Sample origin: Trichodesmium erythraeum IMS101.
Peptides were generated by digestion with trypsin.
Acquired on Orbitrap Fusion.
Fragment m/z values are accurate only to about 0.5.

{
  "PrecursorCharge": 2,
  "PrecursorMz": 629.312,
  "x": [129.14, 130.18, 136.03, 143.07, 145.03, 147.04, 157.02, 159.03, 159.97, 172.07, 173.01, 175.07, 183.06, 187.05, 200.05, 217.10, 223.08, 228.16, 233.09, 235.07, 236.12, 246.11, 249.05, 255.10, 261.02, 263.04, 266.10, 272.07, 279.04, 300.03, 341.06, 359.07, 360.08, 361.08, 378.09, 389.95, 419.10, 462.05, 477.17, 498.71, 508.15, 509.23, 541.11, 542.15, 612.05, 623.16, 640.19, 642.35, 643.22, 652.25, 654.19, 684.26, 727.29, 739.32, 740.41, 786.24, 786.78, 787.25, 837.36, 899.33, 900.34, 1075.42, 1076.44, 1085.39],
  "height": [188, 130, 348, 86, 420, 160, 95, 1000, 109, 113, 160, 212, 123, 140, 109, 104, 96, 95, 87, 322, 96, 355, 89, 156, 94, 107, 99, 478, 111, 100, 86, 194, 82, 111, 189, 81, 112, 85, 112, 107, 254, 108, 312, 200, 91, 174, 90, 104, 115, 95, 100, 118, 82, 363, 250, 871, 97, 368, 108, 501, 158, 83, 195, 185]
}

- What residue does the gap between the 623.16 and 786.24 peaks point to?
  Spacing 163.08 -> tyrosine (Y), residue mass 163.06.

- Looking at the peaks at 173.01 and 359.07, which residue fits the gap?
  It works out to 186.06, which fits tryptophan (W) (residue mass 186.08).

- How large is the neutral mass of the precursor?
  Computed: 1256.609 Da. Method: (m/z − 1.00728) × 2.

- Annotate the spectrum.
  m/z 159.03: W immonium
m/z 786.24: y6
m/z 899.33: y7
m/z 145.03: a2
m/z 246.11: y2
m/z 136.03: Y immonium
m/z 508.15: y4
m/z 359.07: b3
m/z 1085.39: y8
m/z 623.16: y5
m/z 147.04: y1
m/z 173.01: b2
m/z 900.34: y7 isotope
m/z 361.08: y3
m/z 509.23: y4 isotope
m/z 341.06: b3-H2O

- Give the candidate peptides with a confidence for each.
  TAWIYDFDVK [high, 99%]

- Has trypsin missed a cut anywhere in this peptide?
  Zero.